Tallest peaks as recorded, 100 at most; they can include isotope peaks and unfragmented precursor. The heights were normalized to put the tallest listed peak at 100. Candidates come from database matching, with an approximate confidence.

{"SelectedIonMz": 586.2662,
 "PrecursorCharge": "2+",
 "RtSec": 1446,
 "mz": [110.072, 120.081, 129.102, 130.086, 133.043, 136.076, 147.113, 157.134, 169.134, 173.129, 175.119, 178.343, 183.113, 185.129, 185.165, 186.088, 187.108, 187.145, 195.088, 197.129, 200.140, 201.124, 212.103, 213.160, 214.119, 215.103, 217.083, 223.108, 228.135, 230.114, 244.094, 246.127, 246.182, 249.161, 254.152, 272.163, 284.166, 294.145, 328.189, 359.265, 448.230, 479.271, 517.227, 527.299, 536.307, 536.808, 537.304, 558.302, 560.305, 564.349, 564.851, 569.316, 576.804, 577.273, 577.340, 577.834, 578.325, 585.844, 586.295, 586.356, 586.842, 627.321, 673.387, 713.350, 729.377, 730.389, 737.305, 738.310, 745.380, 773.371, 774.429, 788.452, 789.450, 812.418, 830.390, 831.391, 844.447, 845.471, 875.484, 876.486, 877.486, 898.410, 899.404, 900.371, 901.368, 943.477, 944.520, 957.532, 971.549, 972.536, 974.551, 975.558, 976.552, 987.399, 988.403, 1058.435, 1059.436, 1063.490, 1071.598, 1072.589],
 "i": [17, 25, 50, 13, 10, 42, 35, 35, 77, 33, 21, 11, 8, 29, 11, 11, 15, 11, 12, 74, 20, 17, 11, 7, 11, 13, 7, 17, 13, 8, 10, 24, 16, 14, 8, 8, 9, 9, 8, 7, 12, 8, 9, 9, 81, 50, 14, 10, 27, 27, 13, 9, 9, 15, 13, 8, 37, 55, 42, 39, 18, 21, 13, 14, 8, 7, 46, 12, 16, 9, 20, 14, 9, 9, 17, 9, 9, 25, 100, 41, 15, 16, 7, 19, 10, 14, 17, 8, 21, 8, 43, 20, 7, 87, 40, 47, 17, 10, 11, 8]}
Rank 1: IASYC(cam)ESWR (very high, 99%)
Precursor error: +4.3 ppm; Explained intensity: 22%; Bond coverage: 7 of 8; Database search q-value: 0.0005; Measured neutral mass: 1170.518 Da
Peak assignments:
immonium C(cam)	133.043
immonium Y	136.076
a2	157.134
y1	175.119
b2	185.129
b3-H2O	254.152
b3	272.163
y3	448.230
y4	577.273
y5	737.305
y5 isotope	738.310
y6	900.371
y6 isotope	901.368
y7	987.399
y7 isotope	988.403
y8	1058.435
y8 isotope	1059.436

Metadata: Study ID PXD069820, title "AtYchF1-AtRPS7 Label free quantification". Species sampled: Arabidopsis thaliana. Total protein from 11-day-old whole seedlings, chloroform-methanol precipitation, urea lysis, DTT/iodoacetamide, overnight tryptic digestion, C18 desalting; label-free LC-MS/MS on an Orbitrap Fusion Lumos. Proteins were subjected to digestion with trypsin. For these measurements the instrument was Orbitrap Fusion Lumos and fragmentation was done by HCD.